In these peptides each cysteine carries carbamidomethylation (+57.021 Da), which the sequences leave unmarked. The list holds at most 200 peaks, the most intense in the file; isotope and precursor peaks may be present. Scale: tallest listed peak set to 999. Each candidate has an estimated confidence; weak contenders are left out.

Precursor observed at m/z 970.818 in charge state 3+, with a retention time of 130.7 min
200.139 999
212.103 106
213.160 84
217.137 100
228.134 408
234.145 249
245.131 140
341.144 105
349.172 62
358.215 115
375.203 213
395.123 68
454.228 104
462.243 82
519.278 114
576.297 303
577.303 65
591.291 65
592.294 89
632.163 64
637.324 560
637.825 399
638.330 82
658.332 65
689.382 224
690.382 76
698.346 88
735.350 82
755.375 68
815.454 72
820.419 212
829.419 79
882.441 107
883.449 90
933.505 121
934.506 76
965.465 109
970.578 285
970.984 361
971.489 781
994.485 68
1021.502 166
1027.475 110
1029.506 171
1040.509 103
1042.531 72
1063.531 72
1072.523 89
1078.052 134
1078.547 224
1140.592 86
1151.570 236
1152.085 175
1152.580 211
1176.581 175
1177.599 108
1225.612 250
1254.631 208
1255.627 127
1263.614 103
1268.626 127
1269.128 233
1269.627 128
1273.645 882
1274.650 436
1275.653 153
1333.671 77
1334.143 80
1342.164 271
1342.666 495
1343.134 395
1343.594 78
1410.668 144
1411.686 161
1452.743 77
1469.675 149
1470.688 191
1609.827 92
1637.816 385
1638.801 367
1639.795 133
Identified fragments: 200.139 (a2), 212.103 (internal PGG), 217.137 (internal LM-CO), 228.134 (b2), 234.145 (y2), 245.131 (internal LM), 341.144 (internal PGGE), 349.172 (y3), 358.215 (internal LML), 375.203 (b3), 454.228 (internal PGGEL), 519.278 (y5), 576.297 (y6), 577.303 (y6 isotope), 591.291 (b5-H2O), 637.324 (y13++), 637.825 (y13++ isotope), 638.330 (y13++ 2nd isotope), 689.382 (y7), 690.382 (y7 isotope), 755.375 (b13++), 820.419 (y8), 933.505 (y9), 934.506 (y9 isotope), 1021.502 (y20++), 1078.052 (y21++), 1078.547 (y21++ isotope), 1151.570 (y22++), 1176.581 (y12), 1254.631 (b10), 1255.627 (b10 isotope), 1268.626 (y24++), 1269.128 (y24++ isotope), 1269.627 (y24++ 2nd isotope), 1273.645 (y13), 1274.650 (y13 isotope), 1275.653 (y13 2nd isotope), 1333.671 (b11-H2O), 1342.164 (y25++), 1342.666 (y25++ isotope), 1452.743 (b12), 1637.816 (b14)
Peptide call: NIFSFFLNRDPTGQPGGELMLGGIDSK
Assignment confidence: very strong
Formula: C130H200N34O40S
Matched intensity: 62%
Backbone bonds with an ion: 17 of 26
From protein: Cathepsin D (Ctsd, G3I4W7)
Protein positions: 223-249
Protein's organism: Cricetulus griseus
Order not shown by the fragments: N1-I2, S4-F5, N8-D10, P11-T12, G16-E18, G23-I24, S26-K27

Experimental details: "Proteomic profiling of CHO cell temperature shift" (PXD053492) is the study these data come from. The biological source of the sample is Cricetulus griseus. Recorded for this sample: strain: CHO-K1 (monoclonal antibody producing); material: cells; medium: SFM-II; treatment: 37 °C (no shift). The digestion used trypsin. Measured on Orbitrap Eclipse (HCD).